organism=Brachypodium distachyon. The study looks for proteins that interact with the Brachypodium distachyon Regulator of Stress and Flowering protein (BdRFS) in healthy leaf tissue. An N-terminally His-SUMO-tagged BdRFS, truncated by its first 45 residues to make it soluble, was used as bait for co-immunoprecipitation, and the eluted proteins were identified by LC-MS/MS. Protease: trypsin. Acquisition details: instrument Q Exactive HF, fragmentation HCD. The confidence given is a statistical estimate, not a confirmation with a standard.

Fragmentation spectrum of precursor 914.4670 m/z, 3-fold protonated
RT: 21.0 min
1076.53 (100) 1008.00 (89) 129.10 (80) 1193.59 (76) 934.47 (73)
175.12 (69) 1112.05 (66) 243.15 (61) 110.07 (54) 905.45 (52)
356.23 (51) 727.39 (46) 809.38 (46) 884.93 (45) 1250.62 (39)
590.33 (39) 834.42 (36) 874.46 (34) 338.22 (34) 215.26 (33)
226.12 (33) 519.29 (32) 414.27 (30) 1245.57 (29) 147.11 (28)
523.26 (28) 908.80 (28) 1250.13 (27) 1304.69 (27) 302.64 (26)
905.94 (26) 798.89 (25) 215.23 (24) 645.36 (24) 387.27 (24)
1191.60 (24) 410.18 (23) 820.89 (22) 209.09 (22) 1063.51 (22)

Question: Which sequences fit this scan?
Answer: {"NKLYAHFVTAPNPEWGRDEEVLR": "very strong"}

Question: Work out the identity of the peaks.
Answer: y1 at 175.12 | y3 at 387.27 | y5 at 645.36 | y13 2+ at 798.89 | y16 2+ at 934.47 | y17 2+ at 1008.00 | y18 2+ at 1076.53 | y19 2+ at 1112.05 | y20 2+ at 1193.59 | y21 2+ at 1250.13 | b2 at 243.15 | b3 at 356.23 | b4 at 519.29 | b5 at 590.33 | b6 at 727.39 | b7 at 874.46 | b2-NH3 at 226.12 | b3-H2O at 338.22 | immonium H at 110.07

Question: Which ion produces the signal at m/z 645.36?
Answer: For m/z 645.36, the assignment is y5: the last 5 residues (EEVLR), charge 1+.